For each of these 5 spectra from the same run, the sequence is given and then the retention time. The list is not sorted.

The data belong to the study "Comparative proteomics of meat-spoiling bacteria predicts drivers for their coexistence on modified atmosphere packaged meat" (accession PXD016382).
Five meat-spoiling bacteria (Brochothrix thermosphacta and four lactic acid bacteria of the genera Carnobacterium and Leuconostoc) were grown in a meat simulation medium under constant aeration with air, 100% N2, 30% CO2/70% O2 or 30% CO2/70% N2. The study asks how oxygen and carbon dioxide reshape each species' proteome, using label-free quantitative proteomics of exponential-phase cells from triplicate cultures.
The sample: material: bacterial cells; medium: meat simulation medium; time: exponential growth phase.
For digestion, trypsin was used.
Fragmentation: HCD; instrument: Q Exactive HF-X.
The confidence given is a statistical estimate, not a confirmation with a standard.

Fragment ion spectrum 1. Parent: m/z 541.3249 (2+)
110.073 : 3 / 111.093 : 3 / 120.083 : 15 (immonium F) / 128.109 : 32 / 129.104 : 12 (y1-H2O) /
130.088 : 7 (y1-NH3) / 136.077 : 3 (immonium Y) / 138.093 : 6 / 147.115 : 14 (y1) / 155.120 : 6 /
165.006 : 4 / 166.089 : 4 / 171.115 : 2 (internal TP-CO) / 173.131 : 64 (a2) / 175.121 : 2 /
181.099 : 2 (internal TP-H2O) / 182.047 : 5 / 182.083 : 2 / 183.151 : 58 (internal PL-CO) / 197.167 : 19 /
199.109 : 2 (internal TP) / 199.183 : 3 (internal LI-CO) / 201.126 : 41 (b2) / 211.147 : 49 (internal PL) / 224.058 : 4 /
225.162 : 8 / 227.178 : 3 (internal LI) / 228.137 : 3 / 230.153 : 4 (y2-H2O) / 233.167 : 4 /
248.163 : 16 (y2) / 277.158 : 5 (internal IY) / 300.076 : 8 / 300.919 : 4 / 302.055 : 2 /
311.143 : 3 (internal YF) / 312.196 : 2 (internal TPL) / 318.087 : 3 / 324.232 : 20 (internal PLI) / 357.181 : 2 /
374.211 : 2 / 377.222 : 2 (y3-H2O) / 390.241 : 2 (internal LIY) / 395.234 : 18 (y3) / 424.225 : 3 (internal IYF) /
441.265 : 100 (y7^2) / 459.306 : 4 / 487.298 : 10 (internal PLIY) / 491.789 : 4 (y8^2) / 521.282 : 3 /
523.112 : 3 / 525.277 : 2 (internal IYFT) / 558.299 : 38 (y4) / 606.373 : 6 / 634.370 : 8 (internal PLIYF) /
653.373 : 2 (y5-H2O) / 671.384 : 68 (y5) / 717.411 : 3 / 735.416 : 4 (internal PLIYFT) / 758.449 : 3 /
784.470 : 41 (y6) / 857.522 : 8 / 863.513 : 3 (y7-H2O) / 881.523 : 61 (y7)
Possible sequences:
1. VTPLIYFTK, probability 99%
tR = 54.5 min

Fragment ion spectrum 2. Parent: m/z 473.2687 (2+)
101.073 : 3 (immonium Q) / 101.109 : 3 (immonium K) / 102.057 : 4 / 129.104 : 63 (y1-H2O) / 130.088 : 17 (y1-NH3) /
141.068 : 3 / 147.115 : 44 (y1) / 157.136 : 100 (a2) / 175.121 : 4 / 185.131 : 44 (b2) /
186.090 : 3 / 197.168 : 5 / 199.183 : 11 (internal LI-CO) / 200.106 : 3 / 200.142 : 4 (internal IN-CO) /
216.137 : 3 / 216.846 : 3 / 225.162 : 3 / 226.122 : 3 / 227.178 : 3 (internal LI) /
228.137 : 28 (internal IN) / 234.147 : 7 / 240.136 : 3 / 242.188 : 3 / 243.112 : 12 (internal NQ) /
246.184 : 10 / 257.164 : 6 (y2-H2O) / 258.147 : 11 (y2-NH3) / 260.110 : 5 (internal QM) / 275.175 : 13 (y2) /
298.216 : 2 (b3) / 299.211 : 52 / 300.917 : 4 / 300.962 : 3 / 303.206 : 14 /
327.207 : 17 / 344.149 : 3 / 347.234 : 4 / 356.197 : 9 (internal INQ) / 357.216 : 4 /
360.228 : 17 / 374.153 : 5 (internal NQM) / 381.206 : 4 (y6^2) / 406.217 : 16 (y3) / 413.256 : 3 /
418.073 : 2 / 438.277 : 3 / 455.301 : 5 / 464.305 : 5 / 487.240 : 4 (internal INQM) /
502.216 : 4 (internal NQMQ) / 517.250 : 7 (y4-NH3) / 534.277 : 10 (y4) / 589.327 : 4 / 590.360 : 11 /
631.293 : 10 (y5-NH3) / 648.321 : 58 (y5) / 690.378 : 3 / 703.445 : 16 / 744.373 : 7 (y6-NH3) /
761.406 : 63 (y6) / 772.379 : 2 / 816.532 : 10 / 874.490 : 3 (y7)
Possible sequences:
1. ALINQMQK, probability 99%
tR = 34.8 min

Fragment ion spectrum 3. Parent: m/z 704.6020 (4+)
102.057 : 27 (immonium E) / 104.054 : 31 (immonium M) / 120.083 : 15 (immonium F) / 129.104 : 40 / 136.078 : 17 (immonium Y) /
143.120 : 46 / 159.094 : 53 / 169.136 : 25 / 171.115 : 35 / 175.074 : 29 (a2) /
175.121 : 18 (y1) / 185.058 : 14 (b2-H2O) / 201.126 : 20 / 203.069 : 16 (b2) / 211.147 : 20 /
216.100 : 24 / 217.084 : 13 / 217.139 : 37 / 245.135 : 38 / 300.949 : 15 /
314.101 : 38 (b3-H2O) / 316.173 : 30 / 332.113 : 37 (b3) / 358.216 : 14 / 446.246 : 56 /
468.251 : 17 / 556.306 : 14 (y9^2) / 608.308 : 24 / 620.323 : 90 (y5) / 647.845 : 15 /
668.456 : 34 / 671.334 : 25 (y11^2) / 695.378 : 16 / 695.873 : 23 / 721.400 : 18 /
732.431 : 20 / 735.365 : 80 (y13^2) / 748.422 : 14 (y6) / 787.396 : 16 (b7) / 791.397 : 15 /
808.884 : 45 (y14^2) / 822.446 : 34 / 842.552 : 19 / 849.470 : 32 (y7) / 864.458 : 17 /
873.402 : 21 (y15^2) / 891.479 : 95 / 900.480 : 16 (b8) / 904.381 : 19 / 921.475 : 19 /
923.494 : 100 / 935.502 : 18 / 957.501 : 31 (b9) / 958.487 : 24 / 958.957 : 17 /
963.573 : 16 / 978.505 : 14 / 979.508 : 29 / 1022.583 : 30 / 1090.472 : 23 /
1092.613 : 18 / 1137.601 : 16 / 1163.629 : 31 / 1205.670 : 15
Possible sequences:
1. DSEIDKVLGLEM[Oxidation]GADDYVTKPFSNR, probability 99%
Apparently also in the isolation window: GITNVTTIFADGAK/2 at m/z 704.39, with 171.115 b2 | 608.308 y6 | 721.400 y7 | 822.446 y8 | 923.494 y9
tR = 57.1 min

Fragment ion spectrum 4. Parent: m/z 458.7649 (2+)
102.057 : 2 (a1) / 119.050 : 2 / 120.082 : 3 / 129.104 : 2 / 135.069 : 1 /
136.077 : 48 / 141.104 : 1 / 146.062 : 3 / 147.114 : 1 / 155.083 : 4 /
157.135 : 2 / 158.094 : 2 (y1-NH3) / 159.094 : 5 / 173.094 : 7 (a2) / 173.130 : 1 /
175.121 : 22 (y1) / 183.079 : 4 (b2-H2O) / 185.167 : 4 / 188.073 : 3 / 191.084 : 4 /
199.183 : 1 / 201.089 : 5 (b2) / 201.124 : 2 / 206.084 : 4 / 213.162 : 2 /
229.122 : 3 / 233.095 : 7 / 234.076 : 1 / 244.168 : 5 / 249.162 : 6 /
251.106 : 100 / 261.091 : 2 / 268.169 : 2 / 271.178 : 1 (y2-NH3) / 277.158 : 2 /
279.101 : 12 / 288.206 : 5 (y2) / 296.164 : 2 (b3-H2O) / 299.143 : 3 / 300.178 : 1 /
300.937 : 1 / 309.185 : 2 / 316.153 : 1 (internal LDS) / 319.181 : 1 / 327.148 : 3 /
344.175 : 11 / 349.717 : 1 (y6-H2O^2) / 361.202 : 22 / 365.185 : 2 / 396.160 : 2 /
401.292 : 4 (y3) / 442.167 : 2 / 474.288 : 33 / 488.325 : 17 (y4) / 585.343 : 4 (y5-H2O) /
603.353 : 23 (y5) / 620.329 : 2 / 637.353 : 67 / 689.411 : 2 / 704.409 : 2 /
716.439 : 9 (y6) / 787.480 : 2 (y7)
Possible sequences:
1. EALDSLLR, probability 99%
tR = 49.3 min

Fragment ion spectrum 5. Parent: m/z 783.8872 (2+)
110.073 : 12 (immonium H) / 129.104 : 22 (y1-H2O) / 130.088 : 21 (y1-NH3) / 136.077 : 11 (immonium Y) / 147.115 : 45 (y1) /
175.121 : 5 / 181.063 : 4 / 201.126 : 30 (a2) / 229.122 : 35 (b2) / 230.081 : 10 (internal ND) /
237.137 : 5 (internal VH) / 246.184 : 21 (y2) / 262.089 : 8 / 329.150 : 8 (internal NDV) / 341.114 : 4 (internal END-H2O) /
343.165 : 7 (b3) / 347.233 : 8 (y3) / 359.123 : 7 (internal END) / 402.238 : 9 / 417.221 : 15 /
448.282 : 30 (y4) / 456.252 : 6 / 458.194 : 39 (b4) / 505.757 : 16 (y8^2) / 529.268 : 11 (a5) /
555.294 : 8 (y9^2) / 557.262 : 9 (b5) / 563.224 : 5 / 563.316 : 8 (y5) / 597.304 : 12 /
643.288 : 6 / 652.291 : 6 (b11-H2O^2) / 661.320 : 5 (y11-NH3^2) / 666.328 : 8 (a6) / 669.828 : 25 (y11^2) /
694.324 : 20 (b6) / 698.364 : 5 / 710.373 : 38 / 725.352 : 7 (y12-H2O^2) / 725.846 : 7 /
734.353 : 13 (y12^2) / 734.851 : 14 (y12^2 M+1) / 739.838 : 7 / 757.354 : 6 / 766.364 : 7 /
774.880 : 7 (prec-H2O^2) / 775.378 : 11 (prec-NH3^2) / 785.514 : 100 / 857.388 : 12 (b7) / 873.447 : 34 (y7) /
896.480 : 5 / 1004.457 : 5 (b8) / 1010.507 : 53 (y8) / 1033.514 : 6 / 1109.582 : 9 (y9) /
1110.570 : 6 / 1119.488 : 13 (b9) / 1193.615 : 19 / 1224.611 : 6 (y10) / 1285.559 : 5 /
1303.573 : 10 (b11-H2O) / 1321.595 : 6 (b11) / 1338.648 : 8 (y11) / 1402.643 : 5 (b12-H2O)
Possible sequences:
1. VENDVHYFDTTVK, probability 99%
tR = 39.9 min